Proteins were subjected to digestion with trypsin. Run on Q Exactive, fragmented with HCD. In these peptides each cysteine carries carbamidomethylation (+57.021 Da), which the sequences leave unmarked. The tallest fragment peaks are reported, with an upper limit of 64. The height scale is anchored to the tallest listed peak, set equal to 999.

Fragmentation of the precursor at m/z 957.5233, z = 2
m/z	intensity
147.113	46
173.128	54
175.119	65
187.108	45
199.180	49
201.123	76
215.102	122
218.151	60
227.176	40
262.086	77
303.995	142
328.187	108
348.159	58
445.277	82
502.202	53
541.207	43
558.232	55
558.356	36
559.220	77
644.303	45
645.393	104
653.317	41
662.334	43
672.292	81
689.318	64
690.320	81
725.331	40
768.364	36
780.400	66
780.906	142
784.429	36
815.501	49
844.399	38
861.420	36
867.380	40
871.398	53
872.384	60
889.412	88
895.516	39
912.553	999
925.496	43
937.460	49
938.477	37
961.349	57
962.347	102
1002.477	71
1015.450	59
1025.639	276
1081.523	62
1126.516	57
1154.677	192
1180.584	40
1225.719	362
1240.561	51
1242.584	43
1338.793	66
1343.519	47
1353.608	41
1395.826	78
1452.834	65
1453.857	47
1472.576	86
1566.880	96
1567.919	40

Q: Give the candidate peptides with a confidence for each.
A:
1. SIM[Oxidation]NGGLAEIPGLSINLAK [0.99]

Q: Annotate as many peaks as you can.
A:
m/z 147.11: y1
m/z 173.13: a2
m/z 201.12: b2
m/z 218.15: y2
m/z 262.09: internal M[Oxidation]N
m/z 348.16: b3
m/z 445.28: y4
m/z 502.20: b5-NH3
m/z 558.23: b6-H2O
m/z 558.36: y5
m/z 559.22: b6-NH3
m/z 645.39: y6
m/z 672.29: b7-NH3
m/z 689.32: b7
m/z 815.50: y8
m/z 871.40: b9-H2O
m/z 872.38: b9-NH3
m/z 889.41: b9
m/z 895.52: y9-NH3
m/z 912.55: y9
m/z 1002.48: b10
m/z 1025.64: y10
m/z 1081.52: b11-H2O
m/z 1154.68: y11
m/z 1225.72: y12
m/z 1338.79: y13
m/z 1395.83: y14
m/z 1452.83: y15
m/z 1566.88: y16